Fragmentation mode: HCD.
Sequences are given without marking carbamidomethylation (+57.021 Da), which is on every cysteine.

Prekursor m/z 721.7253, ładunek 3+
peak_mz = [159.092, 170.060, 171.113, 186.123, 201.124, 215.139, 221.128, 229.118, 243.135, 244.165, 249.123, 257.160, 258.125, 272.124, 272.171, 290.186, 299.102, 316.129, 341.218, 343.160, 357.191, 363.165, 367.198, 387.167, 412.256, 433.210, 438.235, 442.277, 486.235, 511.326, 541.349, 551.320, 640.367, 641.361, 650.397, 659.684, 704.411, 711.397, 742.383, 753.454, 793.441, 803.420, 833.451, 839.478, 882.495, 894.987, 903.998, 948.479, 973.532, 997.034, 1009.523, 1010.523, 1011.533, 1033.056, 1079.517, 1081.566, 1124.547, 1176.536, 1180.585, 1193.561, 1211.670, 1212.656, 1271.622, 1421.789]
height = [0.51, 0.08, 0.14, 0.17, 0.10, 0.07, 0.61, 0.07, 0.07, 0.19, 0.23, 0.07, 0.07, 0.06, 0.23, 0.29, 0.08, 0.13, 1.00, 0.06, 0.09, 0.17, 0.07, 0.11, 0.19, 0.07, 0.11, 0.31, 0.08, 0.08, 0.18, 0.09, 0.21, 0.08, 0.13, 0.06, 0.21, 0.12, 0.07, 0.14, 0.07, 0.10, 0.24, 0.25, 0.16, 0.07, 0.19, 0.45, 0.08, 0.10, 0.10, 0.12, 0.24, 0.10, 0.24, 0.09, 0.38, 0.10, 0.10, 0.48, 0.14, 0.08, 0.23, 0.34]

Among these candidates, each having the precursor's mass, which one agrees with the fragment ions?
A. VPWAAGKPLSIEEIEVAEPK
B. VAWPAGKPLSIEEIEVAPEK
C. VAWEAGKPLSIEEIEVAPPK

C = VAWEAGKPLSIEEIEVAPPK.

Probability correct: 0.99
What each peak is: imm. W at 159.092, b2 at 171.113, y2 at 244.165, int. AGK at 257.160, y3 at 341.218, b3 at 357.191, int. AWE at 387.167, y4 at 412.256, b4 at 486.235, y5 at 511.326, y6 at 640.367, y13^2 at 711.397, b7 at 742.383, y7 at 753.454, y16^2 at 839.478, y8 at 882.495, y17-H2O^2 at 894.987, y17^2 at 903.998, y18^2 at 997.034, y9 at 1011.533, y11 at 1211.670, y13 at 1421.789